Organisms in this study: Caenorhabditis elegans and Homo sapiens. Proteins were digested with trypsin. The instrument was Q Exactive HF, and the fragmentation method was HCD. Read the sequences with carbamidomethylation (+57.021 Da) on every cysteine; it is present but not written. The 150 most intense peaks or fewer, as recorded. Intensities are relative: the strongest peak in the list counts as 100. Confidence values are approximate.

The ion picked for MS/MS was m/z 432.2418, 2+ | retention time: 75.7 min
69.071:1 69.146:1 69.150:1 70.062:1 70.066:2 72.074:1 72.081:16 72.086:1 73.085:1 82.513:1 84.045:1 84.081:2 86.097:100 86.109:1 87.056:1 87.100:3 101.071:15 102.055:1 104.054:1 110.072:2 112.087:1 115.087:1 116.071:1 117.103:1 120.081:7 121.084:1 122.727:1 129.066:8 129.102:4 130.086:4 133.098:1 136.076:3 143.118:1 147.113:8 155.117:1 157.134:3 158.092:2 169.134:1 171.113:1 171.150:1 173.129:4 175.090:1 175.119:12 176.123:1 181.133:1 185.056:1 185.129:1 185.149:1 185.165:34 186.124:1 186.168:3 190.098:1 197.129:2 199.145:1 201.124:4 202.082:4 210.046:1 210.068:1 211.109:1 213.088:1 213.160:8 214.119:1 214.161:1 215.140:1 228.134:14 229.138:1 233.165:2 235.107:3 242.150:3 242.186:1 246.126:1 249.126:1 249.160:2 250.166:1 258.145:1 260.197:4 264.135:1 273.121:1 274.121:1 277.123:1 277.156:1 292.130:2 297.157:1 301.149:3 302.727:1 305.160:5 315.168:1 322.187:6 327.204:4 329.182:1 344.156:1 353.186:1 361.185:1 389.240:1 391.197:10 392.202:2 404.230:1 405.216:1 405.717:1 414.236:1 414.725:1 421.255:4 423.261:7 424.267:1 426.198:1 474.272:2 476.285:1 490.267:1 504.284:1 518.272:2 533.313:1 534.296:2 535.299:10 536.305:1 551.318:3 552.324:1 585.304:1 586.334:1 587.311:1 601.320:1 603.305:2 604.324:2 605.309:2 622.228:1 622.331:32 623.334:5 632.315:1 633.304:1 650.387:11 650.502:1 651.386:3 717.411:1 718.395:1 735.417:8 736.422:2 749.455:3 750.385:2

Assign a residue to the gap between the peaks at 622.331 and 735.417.
Here the gap is 113.086, a match for leucine or isoleucine (L/I) with its residue mass of 113.084.

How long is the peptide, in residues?
8 residues.

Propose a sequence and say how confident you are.
GALSNVFR (very high)

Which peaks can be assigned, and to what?
72.081,immonium V
73.085,immonium V iso1
86.097,immonium L/I
87.056,immonium N
87.100,immonium L/I iso1
101.071,a2
112.087,immonium R-NH3
120.081,immonium F
121.084,immonium F iso1
129.066,b2
157.134,int(AL-CO)
158.092,y1-NH3
173.129,int(LS-CO)
175.119,y1
176.123,y1 iso1
185.129,int(AL)
186.124,int(NV-CO)
201.124,int(LS)
202.082,int(SN)
214.119,int(NV)
242.150,b3
297.157,int(LSN-H2O)
301.149,int(SNV)
305.160,y2-NH3
315.168,int(LSN)
322.187,y2
329.182,b4
361.185,int(NVF)
404.230,y3-NH3
414.236,int(LSNV)
421.255,y3
426.198,b5-NH3
518.272,y4-NH3
535.299,y4
536.305,y4 iso1
604.324,y5-H2O
605.309,y5-NH3
622.331,y5
623.334,y5 iso1
717.411,y6-H2O
718.395,y6-NH3
735.417,y6
736.422,y6 iso1

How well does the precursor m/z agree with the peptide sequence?
We calculate m/z 432.2403, so the error is +3.4 ppm.

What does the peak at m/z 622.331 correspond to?
The identity of the m/z 622.331 peak is y5: the last 5 residues (SNVFR), charge 1+.